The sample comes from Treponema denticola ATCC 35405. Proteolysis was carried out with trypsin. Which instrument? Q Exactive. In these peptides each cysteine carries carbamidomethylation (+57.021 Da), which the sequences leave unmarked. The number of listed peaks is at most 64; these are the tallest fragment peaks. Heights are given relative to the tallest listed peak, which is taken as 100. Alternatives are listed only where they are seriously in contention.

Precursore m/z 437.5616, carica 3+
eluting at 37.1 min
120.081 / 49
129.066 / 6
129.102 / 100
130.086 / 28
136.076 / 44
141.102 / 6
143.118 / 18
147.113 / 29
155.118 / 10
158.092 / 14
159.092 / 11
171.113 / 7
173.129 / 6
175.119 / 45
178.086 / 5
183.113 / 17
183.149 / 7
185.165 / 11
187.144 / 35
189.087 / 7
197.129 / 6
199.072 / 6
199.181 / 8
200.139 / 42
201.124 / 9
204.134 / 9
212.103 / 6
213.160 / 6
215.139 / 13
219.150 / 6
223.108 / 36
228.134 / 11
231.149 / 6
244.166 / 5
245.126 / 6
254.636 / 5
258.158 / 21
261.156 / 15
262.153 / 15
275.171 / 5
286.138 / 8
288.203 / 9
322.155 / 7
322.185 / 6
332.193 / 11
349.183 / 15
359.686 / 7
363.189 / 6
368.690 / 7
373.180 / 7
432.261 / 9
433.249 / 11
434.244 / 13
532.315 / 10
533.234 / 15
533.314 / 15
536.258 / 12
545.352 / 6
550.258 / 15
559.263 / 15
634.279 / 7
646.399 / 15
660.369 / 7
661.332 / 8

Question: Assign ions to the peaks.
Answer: Imm-F = 120.081 | y1-NH3 = 158.092 | y1 = 175.119 | y2-NH3 = 245.126 | y2 = 262.153 | internal GID = 286.138 | y3 = 349.183 | b4 = 432.261 | y5-NH3 = 533.234 | b5 = 545.352 | y5 = 550.258 | y6-NH3 = 634.279 | b6 = 660.369

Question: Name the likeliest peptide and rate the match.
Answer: KVFGIDTNSSSR
Confidence in the match: 0.99

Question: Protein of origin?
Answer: Iron compound ABC transporter, periplasmic iron compound-binding protein, putative (TDE_2234, Q73KI4), residues 278 to 289.

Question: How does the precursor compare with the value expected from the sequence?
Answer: We calculate m/z 437.5615, so the error is +0.3 ppm.